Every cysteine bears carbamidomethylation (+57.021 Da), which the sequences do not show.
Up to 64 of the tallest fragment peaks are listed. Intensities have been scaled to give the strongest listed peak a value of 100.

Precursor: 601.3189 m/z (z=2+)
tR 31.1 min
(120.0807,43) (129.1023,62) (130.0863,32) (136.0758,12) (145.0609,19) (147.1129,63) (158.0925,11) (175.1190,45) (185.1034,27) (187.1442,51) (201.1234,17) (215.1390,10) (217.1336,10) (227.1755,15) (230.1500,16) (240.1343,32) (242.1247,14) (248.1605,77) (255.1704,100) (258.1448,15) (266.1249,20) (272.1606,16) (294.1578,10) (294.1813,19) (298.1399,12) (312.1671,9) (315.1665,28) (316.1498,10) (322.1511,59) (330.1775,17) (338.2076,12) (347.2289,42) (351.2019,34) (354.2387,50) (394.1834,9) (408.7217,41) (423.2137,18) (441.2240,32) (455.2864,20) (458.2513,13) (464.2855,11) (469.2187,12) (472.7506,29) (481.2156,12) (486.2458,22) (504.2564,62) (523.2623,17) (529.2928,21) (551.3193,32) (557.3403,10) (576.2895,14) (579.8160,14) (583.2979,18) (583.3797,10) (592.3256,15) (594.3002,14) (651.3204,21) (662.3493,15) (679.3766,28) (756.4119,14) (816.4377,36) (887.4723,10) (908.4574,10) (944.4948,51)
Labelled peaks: 147.11 = y1; 294.18 = y2; 351.20 = y3; 464.29 = y4; 551.32 = y5; 679.38 = y6; 816.44 = y7; 408.72 = y7(2+); 887.47 = y8; 944.49 = y9; 472.75 = y9(2+); 529.29 = y10(2+); 145.06 = b1; 258.14 = b2; 315.17 = b3; 523.26 = b5; 651.32 = b6; 908.46 = b9; 129.10 = y1-H2O; 130.09 = y1-NH3; 662.35 = y6-NH3; 240.13 = b2-H2O; 230.15 = a2; 266.12 = int. GAH; 394.18 = int. GAHQ; 120.08 = Imm-F
Best hit: (carb)-TLGAHQSIGFK
Assignment confidence: 99%
Other contenders: none close
Modifications: carbamylation on the N-terminus | Formula: C53H84N16O16 | Monoisotopic mass: 1200.6251 Da | Precursor error: -1.6 ppm | Matched intensity: 44% | Source protein: Very long-chain specific acyl-CoA dehydrogenase, mitochondrial (ACADVL, P49748) | Position in protein: 177-187 | Precursor neutral mass: 1200.623 Da | Order not shown by the fragments: none

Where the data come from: The sample originates from Homo sapiens. The sample: clinical group: histologically normal; time: adult; material: natural killer cells; extract: basic reversed-phase peptide fractionation; method: basic reversed-phase fractionation, LTQ Orbitrap Elite; fraction: 09. Fragmentation | HCD.